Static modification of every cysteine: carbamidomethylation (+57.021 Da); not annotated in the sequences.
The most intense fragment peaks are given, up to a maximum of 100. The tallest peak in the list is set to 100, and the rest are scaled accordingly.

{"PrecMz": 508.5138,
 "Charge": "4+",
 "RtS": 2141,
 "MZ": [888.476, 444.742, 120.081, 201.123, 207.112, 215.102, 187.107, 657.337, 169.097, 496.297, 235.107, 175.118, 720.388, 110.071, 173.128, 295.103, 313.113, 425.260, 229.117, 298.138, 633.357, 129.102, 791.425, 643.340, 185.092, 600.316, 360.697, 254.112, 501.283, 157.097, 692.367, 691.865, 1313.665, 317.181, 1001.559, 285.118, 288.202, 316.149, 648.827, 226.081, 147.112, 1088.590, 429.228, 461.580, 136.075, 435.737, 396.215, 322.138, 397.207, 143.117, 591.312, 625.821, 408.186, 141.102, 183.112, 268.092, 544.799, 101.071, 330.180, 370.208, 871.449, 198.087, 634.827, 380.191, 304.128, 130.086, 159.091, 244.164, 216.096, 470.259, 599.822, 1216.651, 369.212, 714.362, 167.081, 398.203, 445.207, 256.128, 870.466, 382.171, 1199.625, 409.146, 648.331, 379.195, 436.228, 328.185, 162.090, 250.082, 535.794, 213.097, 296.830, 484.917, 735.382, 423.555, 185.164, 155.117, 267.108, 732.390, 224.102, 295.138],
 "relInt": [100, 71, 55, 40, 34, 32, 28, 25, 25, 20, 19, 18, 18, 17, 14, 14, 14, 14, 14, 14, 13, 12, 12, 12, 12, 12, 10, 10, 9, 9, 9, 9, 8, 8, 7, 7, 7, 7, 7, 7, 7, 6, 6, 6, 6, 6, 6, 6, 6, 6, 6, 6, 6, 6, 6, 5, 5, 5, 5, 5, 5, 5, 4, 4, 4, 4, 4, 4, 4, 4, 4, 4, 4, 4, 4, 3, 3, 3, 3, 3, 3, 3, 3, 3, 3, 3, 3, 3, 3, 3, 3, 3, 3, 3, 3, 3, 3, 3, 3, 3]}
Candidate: VDLSFSPS[Dehydrated]QSLPASHAHLR
Conf.: 0.85
Other possibilities: none
Theoretical neutral mass: 2030.0334 Da
Bonds covered: 16 of 18
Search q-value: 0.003
Precursor neutral mass: 2030.026 Da
Fragment ions: y1 = 175.118; y2 = 288.202; y3 = 425.260; y4 = 496.297; y5 = 633.357; y5^2 = 317.181; y6 = 720.388; y6^2 = 360.697; y7 = 791.425; y7^2 = 396.215; y8 = 888.476; y8^2 = 444.742; y8^3 = 296.830; y9 = 1001.559; y9^2 = 501.283; y10 = 1088.590; y10^2 = 544.799; y11 = 1216.651; y12^2 = 643.340; y12^3 = 429.228; y13^2 = 691.865; y13^3 = 461.580; y14^2 = 735.382; b2 = 215.102; b3 = 328.185; y8-H2O = 870.466; y8-NH3 = 871.449; y8-H2O^2 = 435.737; y8-NH3^2 = 436.228; y10-H2O^2 = 535.794; y11-NH3 = 1199.625; y11-H2O^2 = 599.822; y11-NH3^2 = 600.316; y12-NH3^2 = 634.827; b4-H2O = 397.207; a2 = 187.107; PA-CO internal = 141.102; SP-CO internal = 157.097; PS[Dehydrated] internal = 167.081; PA internal = 169.097; LS-CO internal = 173.128; LS-H2O internal = 183.112; SP internal = 185.092; S[Dehydrated]Q internal = 198.087; LS internal = 201.123; SF-CO internal = 207.112; QS internal = 216.096; DL internal = 229.117; SF internal = 235.107; SPS[Dehydrated] internal = 254.112; PAS internal = 256.128; S[Dehydrated]QS-H2O internal = 267.108; S[Dehydrated]QS internal = 285.118; PS[Dehydrated]Q internal = 295.138; DLS-H2O internal = 298.138; SFS-H2O internal = 304.128; DLS internal = 316.149; SFS internal = 322.138; SLPA internal = 369.212; SPS[Dehydrated]Q internal = 382.171; S[Dehydrated]QSL internal = 398.203; Q immonium = 101.071; H immonium = 110.071; F immonium = 120.081; y13^2 13C = 692.367

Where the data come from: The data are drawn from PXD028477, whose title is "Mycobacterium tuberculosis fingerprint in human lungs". The study covers Homo sapiens and Mycobacterium tuberculosis H37Rv. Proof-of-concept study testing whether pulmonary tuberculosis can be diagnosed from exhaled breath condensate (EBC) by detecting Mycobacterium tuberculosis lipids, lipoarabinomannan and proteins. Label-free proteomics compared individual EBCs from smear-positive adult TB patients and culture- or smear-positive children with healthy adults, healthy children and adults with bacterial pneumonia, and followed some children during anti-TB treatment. Conditions of this sample: material: exhaled breath condensate; extract: total protein, trypsin digest. Digestion enzyme: trypsin. Instrument for these spectra: Q Exactive HF-X.